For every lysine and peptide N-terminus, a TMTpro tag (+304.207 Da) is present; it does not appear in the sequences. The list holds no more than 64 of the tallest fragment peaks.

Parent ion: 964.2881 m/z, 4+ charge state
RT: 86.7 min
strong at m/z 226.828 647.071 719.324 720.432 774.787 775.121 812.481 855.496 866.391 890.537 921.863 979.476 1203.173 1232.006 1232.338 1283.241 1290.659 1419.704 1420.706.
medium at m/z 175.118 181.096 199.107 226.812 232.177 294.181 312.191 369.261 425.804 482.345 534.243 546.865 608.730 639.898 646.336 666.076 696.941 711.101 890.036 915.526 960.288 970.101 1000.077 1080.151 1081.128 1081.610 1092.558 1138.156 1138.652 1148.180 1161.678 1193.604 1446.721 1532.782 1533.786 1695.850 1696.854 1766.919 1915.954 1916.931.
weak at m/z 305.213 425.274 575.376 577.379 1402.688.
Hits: {"KLLEGELKDGYYLEPTILFGQNNMR": 0.99}
Mods: only the fixed ones
Theoretical neutral mass: 3853.1270 Da
Precursor mass error: -1.0 ppm
Backbone bonds with an ion: 20 of 24
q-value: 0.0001
Measured neutral mass: 3853.123 Da
Annotation: 1290.659 -> y11; 855.496 -> b14^3+; 775.121 -> b12^3+ isotope; 866.391 -> y7; 979.476 -> y8; 719.324 -> y6; 774.787 -> b12^3+; 720.432 -> b11^3+; 812.481 -> b13^3+; 647.071 -> b9^3+; 1420.706 -> y12 isotope; 1419.704 -> y12; 546.865 -> b4^2+; 970.101 -> b9^2+; 1092.558 -> y9; 482.345 -> b3^2+; 666.076 -> b10^3+; 1080.151 -> b11^2+; 639.898 -> b6^2+; 1193.604 -> y10; 1533.786 -> y13 isotope; 1532.782 -> y13; 425.804 -> b2^2+; 312.191 -> internal PTI; 1161.678 -> b12^2+; 1696.854 -> y14 isotope; 294.181 -> internal PTI-H2O; 608.730 -> b8^3+; 369.261 -> b1^2+; 181.096 -> internal PT-H2O; 1695.850 -> y14; 175.118 -> y1; 534.243 -> y4; 199.107 -> internal PT; 575.376 -> b5^2+; 305.213 -> cleaved tag; 425.274 -> internal PTIL

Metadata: Proteins were proteolysed with trypsin. The instrument was Orbitrap Fusion Lumos.